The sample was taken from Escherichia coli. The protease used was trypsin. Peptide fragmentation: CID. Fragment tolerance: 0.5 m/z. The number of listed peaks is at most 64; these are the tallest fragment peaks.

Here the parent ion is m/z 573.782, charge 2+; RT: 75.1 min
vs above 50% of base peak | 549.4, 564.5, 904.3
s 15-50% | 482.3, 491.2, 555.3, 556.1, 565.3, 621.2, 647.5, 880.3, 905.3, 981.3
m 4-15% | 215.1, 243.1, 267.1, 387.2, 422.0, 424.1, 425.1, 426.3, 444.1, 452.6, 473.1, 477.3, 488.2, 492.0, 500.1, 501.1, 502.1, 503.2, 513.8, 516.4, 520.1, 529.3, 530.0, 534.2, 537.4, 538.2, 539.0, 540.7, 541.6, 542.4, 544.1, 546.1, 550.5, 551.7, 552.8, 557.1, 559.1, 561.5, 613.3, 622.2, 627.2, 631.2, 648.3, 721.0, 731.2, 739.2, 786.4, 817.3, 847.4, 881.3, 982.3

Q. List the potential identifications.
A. LESWQHVTF (prob. 99%)

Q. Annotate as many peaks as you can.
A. 215.1 = a2, 243.1 = b2, 267.1 = y2, 491.2 = b8++, 503.2 = y4, 564.5 = precursor-H2O++, 627.2 = b5-NH3, 631.2 = y5, 817.3 = y6, 880.3 = b7, 881.3 = b7 M+1, 904.3 = y7, 905.3 = y7 M+1, 981.3 = b8, 982.3 = b8 M+1

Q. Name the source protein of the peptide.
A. Uncharacterized protein YjaG (yjaG, P32680), residues 13 to 21.